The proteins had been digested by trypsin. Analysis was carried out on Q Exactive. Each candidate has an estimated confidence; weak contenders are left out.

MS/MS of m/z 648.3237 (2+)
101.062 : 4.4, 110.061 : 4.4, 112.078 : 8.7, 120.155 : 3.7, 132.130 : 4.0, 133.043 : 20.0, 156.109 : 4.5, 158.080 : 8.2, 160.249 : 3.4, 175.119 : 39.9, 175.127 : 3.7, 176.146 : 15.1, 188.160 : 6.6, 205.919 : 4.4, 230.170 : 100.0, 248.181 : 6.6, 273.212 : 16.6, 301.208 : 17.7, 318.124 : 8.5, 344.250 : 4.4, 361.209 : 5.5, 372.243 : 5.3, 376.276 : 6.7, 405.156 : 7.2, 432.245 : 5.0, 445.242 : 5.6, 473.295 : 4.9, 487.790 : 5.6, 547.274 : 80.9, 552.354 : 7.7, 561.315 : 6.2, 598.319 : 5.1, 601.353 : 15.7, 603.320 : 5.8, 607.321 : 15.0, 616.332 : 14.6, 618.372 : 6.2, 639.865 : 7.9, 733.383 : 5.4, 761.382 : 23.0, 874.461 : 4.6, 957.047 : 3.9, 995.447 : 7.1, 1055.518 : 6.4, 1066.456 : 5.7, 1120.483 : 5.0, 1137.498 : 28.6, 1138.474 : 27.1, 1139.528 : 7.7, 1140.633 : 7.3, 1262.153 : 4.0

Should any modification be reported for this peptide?
Yes, a TMT 6/10/11-plex tag on the N-terminus, carbamidomethylation on C5 and carbamidomethylation on C8.

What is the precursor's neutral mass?
1294.633 Da, calculated as (m/z − 1.00728) × 2.

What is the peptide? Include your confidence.
[TMT6plex]-AATQC[Carbamidomethyl]LSC[Carbamidomethyl]R (confidence 99%)

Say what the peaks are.
230.170: intact tag; 175.119: y1; 761.382: b5; 133.043: imm. C(cam); 301.208: b1; 273.212: a1; 601.353: b4; 318.124: y2-NH3; 405.156: y3-NH3; 995.447: y8; 733.383: a5; 372.243: b2; 473.295: b3; 874.461: b6; 344.250: a2

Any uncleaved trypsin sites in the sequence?
Zero.